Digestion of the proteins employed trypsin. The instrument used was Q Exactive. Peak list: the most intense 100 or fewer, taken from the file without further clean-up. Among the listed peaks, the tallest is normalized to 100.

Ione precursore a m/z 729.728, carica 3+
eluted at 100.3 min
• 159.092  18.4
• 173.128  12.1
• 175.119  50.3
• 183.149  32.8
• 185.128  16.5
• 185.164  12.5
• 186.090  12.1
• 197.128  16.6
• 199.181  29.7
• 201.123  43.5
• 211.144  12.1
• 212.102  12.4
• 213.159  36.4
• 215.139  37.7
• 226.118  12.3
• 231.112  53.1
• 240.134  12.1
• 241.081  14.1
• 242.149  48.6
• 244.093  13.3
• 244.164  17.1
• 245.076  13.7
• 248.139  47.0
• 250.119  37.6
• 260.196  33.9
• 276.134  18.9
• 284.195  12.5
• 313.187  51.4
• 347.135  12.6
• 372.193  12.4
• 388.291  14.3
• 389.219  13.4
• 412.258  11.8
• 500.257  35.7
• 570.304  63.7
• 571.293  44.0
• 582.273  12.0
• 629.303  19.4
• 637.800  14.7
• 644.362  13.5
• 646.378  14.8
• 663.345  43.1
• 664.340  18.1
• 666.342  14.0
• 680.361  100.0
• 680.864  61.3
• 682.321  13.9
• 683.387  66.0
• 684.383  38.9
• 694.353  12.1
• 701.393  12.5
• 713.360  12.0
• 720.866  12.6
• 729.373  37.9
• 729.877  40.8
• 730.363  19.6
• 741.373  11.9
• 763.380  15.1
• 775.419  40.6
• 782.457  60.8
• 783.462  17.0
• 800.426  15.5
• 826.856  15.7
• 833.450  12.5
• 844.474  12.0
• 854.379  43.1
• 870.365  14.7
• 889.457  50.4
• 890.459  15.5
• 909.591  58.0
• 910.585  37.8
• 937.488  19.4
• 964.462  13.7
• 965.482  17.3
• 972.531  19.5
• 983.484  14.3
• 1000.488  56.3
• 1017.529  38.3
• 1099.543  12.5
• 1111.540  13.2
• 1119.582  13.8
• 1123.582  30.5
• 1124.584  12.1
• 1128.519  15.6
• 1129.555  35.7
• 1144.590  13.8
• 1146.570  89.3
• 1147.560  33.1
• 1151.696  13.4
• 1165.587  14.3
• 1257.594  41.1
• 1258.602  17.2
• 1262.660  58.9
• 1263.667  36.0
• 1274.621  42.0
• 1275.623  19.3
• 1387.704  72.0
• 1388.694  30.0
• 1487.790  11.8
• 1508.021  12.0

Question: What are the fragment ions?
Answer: 248.139 -> a(2); 260.196 -> y(2); 276.134 -> b(2); 284.195 -> int ALV; 313.187 -> int IQA; 372.193 -> b(3)-NH3; 388.291 -> y(3); 389.219 -> b(3); 412.258 -> int QALV; 500.257 -> b(4)-NH3; 570.304 -> b(5)-H2O; 571.293 -> b(5)-NH3; 629.303 -> y(10)-NH3^2+; 646.378 -> y(5); 683.387 -> b(6)-H2O; 694.353 -> y(11)^2+; 701.393 -> b(6); 775.419 -> y(6); 782.457 -> b(7)-H2O; 783.462 -> b(7)-H2O iso1; 800.426 -> y(13)^2+; 889.457 -> y(7); 890.459 -> y(7) iso1; 1000.488 -> y(8)-NH3; 1017.529 -> y(8); 1129.555 -> y(9)-NH3; 1146.570 -> y(9); 1257.594 -> y(10)-NH3; 1258.602 -> y(10)-NH3 iso1; 1274.621 -> y(10); 1275.623 -> y(10) iso1; 1387.704 -> y(11)

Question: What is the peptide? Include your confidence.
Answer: QFIQALVLQEQNEEEKLK
Assignment confidence: firm, 99%

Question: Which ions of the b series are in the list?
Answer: b2, b3 and b6.